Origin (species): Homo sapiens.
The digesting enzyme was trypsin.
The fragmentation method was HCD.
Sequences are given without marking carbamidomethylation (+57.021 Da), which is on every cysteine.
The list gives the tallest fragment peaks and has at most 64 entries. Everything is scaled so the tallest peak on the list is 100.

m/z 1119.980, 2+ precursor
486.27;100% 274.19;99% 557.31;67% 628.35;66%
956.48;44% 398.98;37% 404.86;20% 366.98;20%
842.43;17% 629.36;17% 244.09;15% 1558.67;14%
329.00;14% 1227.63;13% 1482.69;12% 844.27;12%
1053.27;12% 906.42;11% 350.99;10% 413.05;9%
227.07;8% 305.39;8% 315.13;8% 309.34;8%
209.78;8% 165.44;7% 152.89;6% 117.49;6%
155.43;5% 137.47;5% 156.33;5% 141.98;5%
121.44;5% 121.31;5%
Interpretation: (+43.01)-DQSGEYECSALNDVAAPDVR [fairly confident, 90%]
Modified residues: carbamylation on the N-terminus
Theoretical neutral mass: 2237.9495 Da
Explained intensity: 58%
From protein: Opioid-binding protein/cell adhesion molecule (OPCML, Q14982)
Position in protein: 195-214
Matched peaks: 274.19 [y2], 486.27 [y4], 557.31 [y5], 628.35 [y6], 842.43 [y8], 956.48 [y9], 1227.63 [y12]